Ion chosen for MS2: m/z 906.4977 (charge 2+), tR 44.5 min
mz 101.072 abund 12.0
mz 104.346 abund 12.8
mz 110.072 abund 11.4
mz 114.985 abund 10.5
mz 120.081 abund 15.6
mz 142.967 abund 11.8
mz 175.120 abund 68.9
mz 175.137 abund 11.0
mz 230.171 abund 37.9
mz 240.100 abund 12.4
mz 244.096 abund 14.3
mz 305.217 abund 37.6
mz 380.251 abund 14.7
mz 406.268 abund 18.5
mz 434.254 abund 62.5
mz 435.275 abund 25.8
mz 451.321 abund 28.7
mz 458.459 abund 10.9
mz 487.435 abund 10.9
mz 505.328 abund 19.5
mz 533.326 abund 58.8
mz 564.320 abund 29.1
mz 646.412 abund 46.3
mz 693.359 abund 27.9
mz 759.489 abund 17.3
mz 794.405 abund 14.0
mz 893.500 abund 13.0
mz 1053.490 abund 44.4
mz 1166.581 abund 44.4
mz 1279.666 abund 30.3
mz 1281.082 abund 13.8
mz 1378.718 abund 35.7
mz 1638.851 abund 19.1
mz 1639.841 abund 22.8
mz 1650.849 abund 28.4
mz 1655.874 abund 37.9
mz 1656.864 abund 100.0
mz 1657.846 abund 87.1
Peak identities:
175.120	y1 +R
435.275	y3 +FI
564.320	y4 +E
693.359	y5 +E
1053.490	y9
1166.581	y10 +L
1279.666	y11 +I
1378.718	y12 +V
434.254	b1 +(+304.21)-E
533.326	b2 +V
646.412	b3 +I
759.489	b4 +L
406.268	a1
505.328	a2
120.081	imm F
305.217	whole tag
Best hit: (+304.21)-EVILGSSEEEFIR (very high)
Modified residues: a TMTpro tag on the N-terminus; Elemental formula: C74[13C]7H131N17[15N]2O27; Calculated mass: 1810.9637 Da; Explained intensity: 52%; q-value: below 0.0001; Protein match: 1-phosphatidylinositol 3-phosphate 5-kinase (Pikfyve, Q9Z1T6); Position in protein: 1834-1846; Protein's organism: Mus musculus

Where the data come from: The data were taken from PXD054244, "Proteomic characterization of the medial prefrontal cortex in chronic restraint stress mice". Taxonomy: Mus musculus. Sample conditions: material: medial prefrontal cortex. Proteins were cut into peptides with trypsin. MS instrument: Orbitrap Fusion Lumos.